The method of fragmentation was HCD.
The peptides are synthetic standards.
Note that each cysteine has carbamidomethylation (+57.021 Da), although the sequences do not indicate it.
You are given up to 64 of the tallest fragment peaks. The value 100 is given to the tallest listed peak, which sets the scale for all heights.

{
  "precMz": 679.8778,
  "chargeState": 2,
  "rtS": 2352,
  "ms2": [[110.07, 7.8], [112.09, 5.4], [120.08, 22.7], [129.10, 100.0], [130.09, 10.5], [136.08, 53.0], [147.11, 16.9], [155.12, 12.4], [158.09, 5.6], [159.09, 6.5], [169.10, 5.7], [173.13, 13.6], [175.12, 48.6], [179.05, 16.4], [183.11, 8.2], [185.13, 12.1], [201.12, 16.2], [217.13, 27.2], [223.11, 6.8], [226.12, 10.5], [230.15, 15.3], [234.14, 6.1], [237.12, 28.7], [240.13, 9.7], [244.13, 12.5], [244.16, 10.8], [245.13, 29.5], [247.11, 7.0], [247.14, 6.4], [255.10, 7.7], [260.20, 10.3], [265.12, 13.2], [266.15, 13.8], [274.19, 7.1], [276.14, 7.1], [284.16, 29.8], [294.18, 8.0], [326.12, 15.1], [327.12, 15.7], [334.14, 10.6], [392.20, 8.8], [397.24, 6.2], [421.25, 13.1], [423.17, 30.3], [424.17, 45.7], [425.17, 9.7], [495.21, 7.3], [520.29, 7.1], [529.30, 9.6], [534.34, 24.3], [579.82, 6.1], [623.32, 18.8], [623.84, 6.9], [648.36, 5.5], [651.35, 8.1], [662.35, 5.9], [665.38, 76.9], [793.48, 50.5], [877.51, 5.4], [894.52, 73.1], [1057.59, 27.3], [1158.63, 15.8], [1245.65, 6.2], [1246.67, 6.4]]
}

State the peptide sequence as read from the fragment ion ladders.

Since the precursor at m/z 679.8778 has charge 2+, its neutral mass is 1357.741 Da.

The y-ion series, read from the C-terminus, with a start of 19.018 (water plus a proton):
y1 175.12: +156.10 = R
y2 274.19: +99.07 = V
y3 421.25: +147.06 = F
y4 534.34: +113.09 = L/I
y5 665.38: +131.04 = M
y6 793.48: +128.10 = K
y7 894.52: +101.04 = T
y8 1057.59: +163.07 = Y
y9 1158.63: +101.04 = T
MH+ - last y ion: 200.12 = a gap (could be L/I + S, or T + V, in either order)

Combined: [gap 200.12]TYTKMLFVR. These steps give only the mass of each gap. L = Leu or Ile.

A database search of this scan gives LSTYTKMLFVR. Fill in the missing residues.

200.12 Da is LS, whose residues add up to 200.116.
Peptide mass: 1357.743 Da (calculated).

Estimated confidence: high, 99%
Fragment annotation: 112.09 = R-17 immonium, 120.08 = F immonium, 136.08 = Y immonium, 158.09 = y1-17, 173.13 = a2, 175.12 = y1, 183.11 = b2-18, 201.12 = b2, 230.15 = int. TK, 237.12 = int. TY-28, 245.13 = int. ML, 247.11 = int. TY-18, 247.14 = int. FV, 265.12 = int. TY, 274.19 = y2, 284.16 = b3-18, 392.20 = int. MLF, 397.24 = y6^2+, 421.25 = y3, 520.29 = y8-18^2+, 529.30 = y8^2+, 534.34 = y4, 579.82 = y9^2+, 648.36 = y5-17, 665.38 = y5, 793.48 = y6, 894.52 = y7, 1057.59 = y8, 1158.63 = y9